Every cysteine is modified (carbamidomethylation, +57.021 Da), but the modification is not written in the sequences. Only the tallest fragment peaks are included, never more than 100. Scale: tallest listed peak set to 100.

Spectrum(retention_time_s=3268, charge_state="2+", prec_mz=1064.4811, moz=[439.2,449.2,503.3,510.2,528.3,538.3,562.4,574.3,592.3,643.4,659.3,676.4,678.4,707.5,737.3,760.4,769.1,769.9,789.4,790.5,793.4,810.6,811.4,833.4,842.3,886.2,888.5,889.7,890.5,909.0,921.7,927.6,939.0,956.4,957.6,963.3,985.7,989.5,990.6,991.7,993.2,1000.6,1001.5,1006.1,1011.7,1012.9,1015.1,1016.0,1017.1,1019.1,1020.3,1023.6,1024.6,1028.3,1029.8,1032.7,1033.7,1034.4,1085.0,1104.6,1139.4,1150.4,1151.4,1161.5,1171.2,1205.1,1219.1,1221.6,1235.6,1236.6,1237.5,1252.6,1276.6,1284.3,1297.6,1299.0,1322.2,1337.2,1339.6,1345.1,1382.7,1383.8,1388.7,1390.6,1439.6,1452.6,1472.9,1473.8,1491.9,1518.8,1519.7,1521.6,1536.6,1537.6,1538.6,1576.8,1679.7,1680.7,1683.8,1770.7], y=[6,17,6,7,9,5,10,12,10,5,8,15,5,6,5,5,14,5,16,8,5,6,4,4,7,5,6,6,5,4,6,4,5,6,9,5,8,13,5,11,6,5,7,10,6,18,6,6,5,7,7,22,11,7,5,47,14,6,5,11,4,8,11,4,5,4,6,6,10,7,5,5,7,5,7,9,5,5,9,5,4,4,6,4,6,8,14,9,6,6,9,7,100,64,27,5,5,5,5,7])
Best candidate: SGAAASM[+15.9949]PGM[+15.9949]MDTVLNLGMNK
Reliability: 0.85
Lower-ranked matches: SGAAASM[+15.9949]PGMM[+15.9949]DTVLNLGMNK [0.10]
Modifications: oxidation on M7 and oxidation on M10
Monoisotopic mass: 2126.9469 Da
Mass error: +0.4 ppm
Explained intensity: 43%
Backbone bonds with an ion: 13 of 20
Protein match: pyruvate, phosphate dikinase (TCDM_00696, V5BBD4)
Protein positions: 98-118
Neutral mass: 2126.948 Da
Peak labels, taking the likeliest candidate:
- y4, 449.2
- y5, 562.4
- b7-H2O, 574.3
- b7, 592.3
- y6-NH3, 659.3
- y6, 676.4
- y14^2+, 769.1
- y7, 789.4
- y7 13C, 790.5
- y8, 888.5
- y9, 989.5
- y9 13C, 990.6
- y10, 1104.6
- b12, 1139.4
- y11, 1235.6
- y11 13C, 1236.6
- b14, 1339.6
- y12, 1382.7
- y12 13C, 1383.8
- y13, 1439.6
- b15, 1452.6
- y14-H2O, 1518.8
- y14-NH3, 1519.7
- y14, 1536.6
- y14 13C, 1537.6
- b17, 1679.7
- b17 13C, 1680.7
- y15, 1683.8
- y16, 1770.7

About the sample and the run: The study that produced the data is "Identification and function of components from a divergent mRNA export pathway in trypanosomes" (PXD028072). Species of origin: Trypanosoma cruzi Dm28c. Sample details: strain: Dm28c; treatment: pull-down bait TcSub2. Proteolytic enzyme: trypsin. The mass spectrometer used for acquisition was LTQ Orbitrap XL ETD. Expect fragment mass errors of up to 0.5 m/z.